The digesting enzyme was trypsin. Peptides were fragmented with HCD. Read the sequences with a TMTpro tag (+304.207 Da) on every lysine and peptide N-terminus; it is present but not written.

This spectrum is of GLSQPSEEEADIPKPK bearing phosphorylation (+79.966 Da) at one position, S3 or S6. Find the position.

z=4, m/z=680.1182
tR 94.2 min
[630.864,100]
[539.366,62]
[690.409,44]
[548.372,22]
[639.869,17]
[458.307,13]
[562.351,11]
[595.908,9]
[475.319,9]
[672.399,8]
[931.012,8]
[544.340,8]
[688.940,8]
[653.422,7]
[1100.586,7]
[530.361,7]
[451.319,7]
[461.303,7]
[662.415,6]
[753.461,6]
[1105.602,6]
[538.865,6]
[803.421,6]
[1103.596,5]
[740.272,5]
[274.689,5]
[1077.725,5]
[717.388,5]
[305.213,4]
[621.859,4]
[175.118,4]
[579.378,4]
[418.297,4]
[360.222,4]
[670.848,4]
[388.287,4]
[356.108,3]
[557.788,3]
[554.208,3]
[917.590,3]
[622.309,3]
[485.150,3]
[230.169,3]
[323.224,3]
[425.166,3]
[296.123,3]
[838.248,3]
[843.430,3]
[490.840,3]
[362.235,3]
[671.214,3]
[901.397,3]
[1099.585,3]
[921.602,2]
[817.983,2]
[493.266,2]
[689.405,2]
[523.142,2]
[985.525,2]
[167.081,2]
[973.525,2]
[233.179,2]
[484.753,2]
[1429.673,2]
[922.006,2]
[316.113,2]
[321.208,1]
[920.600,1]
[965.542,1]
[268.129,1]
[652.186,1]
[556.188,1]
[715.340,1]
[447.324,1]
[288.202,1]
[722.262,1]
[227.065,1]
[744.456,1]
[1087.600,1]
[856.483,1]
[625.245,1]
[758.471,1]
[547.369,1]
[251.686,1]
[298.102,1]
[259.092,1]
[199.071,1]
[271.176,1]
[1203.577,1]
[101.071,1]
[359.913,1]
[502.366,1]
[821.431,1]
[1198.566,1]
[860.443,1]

The peptide is GLSQPS[Phospho]EEEADIPKPK; the site is S6. Placement on S6 fits b3 at 562.351 and b4 at 690.409; placement on S3 does not.

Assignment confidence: 0.99
Labelled peaks:
451.319: y1
548.372: y2
274.689: y2++
490.840: y3++
1077.725: y4
539.366: y4++
359.913: y4+++
595.908: y5++
653.422: y6++
688.940: y7++
753.461: y8++
817.983: y9++
362.235: b1
475.319: b2
562.351: b3
690.409: b4
530.361: y2-H2O
744.456: y8-H2O++
965.542: y12-H3PO4++
544.340: b3-H2O
672.399: b4-H2O
856.483: b6-H3PO4
985.525: b7-H3PO4
1429.673: b11-H3PO4
447.324: a2
662.415: a4
259.092: int EE
298.102: int EAD-H2O
316.113: int EAD
523.142: int PS[Phospho]EE
652.186: int PS[Phospho]EEE
758.471: int DIPK
101.071: imm(Q)
305.213: tag ion